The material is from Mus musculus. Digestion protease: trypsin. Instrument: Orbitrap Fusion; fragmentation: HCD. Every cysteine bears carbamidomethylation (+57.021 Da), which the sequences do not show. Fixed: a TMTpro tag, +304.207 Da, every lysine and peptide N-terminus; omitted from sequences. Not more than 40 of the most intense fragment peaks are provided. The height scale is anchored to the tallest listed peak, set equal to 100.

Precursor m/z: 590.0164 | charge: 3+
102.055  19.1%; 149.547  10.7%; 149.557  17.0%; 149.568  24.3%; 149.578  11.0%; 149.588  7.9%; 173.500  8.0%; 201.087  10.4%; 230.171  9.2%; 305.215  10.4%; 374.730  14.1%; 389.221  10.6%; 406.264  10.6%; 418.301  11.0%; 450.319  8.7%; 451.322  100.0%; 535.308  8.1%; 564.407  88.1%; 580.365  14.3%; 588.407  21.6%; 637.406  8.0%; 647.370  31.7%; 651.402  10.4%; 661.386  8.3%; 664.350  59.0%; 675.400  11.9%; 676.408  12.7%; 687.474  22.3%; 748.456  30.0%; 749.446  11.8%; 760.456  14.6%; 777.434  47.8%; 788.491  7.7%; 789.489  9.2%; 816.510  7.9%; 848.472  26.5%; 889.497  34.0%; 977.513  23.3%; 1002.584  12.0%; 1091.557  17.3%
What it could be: {"TEELAENILK": "99%"}
Molecular formula: C66[13C]14H136N14[15N]4O25
Theoretical neutral mass: 1767.0275 Da
Precursor mass error: -0.1 ppm
Protein match: HAUS augmin-like complex subunit 2 (Haus2, Q9CQS9)
Organism: Mus musculus
Measured neutral mass: 1767.027 Da
Peak assignments:
102.055: Imm-E
201.087: internal AE
305.215: intact tag
406.264: b1
451.322: y1
535.308: b2
564.407: y2
664.350: b3
777.434: b4
848.472: b5
977.513: b6
1091.557: b7